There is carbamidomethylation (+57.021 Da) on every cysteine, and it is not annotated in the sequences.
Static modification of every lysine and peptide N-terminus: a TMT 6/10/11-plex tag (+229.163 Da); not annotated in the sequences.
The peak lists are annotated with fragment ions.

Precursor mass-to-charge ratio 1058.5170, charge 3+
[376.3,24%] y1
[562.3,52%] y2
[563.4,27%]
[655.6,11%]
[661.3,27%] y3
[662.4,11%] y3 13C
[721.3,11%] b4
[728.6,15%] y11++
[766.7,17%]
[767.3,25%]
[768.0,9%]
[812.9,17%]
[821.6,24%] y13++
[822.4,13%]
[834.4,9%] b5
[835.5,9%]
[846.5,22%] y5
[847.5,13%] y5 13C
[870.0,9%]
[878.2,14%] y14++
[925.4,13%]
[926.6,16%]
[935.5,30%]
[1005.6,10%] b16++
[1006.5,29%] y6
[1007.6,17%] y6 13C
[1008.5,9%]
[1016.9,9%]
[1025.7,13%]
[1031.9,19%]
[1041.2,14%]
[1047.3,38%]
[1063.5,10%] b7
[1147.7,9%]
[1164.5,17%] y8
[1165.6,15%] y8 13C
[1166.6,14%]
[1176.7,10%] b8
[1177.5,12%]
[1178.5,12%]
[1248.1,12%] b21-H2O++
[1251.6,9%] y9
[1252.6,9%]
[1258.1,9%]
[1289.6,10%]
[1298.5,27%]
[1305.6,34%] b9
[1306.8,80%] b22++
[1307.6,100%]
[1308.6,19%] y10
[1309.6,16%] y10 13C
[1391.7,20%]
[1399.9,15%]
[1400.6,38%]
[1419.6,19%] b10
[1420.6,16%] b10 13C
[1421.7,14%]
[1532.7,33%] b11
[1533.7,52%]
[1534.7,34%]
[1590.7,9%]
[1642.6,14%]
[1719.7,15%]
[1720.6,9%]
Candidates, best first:
- YQAEINDLENLGEM(ox)GSGTCGQVWK 99%
Modified residues: oxidation on M14 | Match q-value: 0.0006 | Observed mass: 3172.529 Da | Order not shown by the fragments: Y1-E4, N6-D7, G12-E13, G17-T18, G20-Q21

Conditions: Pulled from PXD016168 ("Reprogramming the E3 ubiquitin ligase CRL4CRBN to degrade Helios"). Sample: Homo sapiens. Conditions of this sample: run type: fraction series; strain: Jurkat; material: cells; health: T-cell acute lymphoblastic leukemia cell line; time: 4 hours; tmt channels: vehicle (DMSO) x3, ALV1 1 µM, ALV2 1 µM; fraction: 2. The digest was prepared with trypsin. MS2 spectra: CID, acquired on Orbitrap Fusion Lumos. Expect fragment mass errors of up to 0.5 m/z.